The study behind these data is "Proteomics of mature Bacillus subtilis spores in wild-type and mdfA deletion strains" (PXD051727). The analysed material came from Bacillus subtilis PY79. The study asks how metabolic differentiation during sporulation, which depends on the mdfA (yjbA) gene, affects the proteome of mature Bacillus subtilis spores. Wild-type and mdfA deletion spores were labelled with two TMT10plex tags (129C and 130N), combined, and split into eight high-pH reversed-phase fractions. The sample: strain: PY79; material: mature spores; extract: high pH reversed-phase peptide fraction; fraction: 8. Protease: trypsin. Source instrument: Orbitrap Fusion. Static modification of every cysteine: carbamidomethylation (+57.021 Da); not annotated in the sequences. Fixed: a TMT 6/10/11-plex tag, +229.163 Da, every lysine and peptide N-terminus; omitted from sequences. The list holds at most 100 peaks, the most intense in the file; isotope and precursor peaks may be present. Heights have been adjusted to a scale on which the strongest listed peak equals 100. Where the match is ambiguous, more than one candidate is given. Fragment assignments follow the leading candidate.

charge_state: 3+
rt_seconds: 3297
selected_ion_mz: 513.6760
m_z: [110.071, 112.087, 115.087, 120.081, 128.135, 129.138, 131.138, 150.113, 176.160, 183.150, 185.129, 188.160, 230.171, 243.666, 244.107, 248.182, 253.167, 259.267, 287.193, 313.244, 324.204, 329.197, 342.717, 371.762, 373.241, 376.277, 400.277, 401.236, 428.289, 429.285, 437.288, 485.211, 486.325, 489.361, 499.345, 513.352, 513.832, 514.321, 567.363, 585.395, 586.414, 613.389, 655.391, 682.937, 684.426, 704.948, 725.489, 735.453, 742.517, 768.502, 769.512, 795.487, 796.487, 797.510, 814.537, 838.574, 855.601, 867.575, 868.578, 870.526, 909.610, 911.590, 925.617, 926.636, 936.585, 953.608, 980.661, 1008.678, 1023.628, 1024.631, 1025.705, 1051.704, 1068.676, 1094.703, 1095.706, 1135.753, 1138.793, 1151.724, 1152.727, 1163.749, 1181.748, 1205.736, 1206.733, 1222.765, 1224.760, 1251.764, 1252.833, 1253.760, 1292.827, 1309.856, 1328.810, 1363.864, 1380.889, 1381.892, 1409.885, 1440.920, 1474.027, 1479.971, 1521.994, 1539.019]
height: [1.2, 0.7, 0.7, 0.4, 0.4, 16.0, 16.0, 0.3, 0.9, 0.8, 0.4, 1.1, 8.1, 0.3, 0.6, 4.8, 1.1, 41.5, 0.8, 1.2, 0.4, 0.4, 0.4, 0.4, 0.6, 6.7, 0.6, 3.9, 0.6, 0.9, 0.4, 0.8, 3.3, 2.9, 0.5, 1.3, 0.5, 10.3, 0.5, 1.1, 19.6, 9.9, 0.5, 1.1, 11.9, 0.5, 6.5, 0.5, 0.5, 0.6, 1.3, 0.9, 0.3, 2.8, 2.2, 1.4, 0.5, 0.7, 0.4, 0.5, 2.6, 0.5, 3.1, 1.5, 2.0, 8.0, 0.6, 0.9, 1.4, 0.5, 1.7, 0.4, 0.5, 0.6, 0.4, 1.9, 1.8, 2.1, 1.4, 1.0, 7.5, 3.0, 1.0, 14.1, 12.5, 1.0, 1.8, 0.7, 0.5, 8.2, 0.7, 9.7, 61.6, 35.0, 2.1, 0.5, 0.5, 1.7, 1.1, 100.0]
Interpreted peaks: 112.087: immonium R-NH3; 128.135: reporter; 129.138: reporter; 131.138: reporter; 230.171: cleaved tag; 287.193: b1; 371.762: y4 2+; 373.241: a2; 376.277: y1; 401.236: b2; 486.325: a3; 489.361: y2; 585.395: a4; 586.414: y3; 613.389: b4; 684.426: b5; 725.489: y4-NH3; 742.517: y4; 769.512: a6; 797.510: b6; 838.574: y5-NH3; 855.601: y5; 909.610: y6-NH3; 925.617: a7; 926.636: y6; 936.585: b7-NH3; 953.608: b7; 1008.678: y7-NH3; 1025.705: y7; 1135.753: a9; 1138.793: y8; 1163.749: b9; 1252.833: y9; 1539.019: precursor
Peptide: GNIVAIRPLK
Certainty: very high, 99%
Modifications: only the fixed ones
Elemental formula: C65[13C]8H129N17[15N]2O16
Theoretical neutral mass: 1538.0074 Da
Error: -0.8 ppm
Cleavages seen: 9 of 9
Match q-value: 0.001
Organism: Bacillus subtilis
Precursor neutral mass: 1538.006 Da